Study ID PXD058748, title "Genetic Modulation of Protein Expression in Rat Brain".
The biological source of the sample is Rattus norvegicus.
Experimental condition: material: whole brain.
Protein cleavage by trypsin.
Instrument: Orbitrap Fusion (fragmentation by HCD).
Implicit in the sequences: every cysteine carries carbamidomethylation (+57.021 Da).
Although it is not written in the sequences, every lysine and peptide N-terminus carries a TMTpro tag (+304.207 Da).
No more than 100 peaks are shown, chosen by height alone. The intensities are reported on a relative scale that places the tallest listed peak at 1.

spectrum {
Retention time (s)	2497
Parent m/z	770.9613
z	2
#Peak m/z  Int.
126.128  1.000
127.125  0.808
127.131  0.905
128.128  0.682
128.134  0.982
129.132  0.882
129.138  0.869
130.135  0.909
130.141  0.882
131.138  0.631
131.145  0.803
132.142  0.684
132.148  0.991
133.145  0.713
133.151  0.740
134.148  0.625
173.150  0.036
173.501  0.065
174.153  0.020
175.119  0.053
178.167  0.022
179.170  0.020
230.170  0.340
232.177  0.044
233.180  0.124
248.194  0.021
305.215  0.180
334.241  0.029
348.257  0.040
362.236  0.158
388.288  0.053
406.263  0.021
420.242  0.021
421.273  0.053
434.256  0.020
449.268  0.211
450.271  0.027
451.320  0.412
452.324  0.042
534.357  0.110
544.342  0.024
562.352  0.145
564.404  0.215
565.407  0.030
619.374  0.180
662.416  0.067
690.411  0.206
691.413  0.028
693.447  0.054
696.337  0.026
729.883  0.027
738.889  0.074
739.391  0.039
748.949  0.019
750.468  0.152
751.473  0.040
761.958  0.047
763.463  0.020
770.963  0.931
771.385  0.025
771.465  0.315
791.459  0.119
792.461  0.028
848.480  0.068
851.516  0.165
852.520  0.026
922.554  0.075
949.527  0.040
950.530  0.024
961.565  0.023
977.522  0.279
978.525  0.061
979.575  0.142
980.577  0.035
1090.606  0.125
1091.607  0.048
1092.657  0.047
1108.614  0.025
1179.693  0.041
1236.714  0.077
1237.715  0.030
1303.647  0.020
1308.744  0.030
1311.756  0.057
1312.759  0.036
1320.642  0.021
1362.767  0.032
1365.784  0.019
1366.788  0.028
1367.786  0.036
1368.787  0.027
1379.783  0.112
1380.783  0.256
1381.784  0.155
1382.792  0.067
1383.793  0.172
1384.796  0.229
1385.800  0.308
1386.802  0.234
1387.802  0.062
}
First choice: GSLGATGELK
Posterior probability: 99%
Modified residues: only the fixed ones | Theoretical neutral mass: 1539.9118 Da | Precursor mass error: -2.4 ppm | Bond coverage: 9 of 9 | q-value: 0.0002 | Precursor neutral mass: 1539.908 Da
Fragment ions:
mz,ion
126.128,reporter ion
127.125,reporter ion
127.131,reporter ion
128.128,reporter ion
128.134,reporter ion
129.132,reporter ion
129.138,reporter ion
130.135,reporter ion
130.141,reporter ion
131.138,reporter ion
131.145,reporter ion
132.142,reporter ion
132.148,reporter ion
133.145,reporter ion
133.151,reporter ion
134.148,reporter ion
305.215,cleaved tag
334.241,a1
362.236,b1
421.273,a2
449.268,b2
450.271,b2 M+1
451.320,y1
452.324,y1 M+1
534.357,a3
544.342,b3-H2O
562.352,b3
564.404,y2
565.407,y2 M+1
619.374,b4
662.416,a5
690.411,b5
691.413,b5 M+1
693.447,y3
750.468,y4
751.473,y4 M+1
761.958,prec-H2O(2+)
763.463,a6
770.963,prec(2+)
771.465,prec(2+) M+1
791.459,b6
792.461,b6 M+1
848.480,b7
851.516,y5
852.520,y5 M+1
922.554,y6
949.527,a8
950.530,a8 M+1
961.565,y7-H2O
977.522,b8
978.525,b8 M+1
979.575,y7
980.577,y7 M+1
1090.606,b9
1091.607,b9 M+1
1092.657,y8
1179.693,y9